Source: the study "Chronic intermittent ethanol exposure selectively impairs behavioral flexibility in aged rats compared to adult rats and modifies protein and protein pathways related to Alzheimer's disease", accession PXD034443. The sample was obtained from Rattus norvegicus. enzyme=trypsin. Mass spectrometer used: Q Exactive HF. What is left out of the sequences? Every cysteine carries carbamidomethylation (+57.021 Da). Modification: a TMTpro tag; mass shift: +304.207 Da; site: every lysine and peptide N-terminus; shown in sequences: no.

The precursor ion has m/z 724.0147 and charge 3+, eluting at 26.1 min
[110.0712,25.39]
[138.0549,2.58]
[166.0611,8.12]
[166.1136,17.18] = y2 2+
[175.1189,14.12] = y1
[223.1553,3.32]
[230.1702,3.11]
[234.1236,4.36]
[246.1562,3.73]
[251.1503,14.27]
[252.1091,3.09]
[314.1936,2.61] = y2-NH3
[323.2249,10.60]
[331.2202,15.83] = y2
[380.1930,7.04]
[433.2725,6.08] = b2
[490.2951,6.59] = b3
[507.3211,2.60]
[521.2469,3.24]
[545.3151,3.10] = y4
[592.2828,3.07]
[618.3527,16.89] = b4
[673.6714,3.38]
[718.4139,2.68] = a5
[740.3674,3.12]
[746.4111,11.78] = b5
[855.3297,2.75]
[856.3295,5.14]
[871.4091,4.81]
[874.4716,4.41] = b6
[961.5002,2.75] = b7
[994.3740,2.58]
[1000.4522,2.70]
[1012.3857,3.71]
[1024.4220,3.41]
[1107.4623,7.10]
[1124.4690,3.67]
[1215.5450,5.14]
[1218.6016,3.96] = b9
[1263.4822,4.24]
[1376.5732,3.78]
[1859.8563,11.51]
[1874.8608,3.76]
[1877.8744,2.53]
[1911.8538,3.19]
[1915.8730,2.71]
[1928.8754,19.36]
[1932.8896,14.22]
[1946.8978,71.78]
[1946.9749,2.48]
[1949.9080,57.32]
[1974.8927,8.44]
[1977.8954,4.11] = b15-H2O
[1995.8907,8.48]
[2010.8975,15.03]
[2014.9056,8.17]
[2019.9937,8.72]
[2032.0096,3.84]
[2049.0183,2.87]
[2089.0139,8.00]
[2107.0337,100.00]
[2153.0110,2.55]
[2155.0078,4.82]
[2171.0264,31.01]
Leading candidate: GAGQQQSQEMM[Oxidation]EVDRR (confidence 0.50); alternatively GAGQQQSQEM[Oxidation]MEVDRR (confidence 0.45)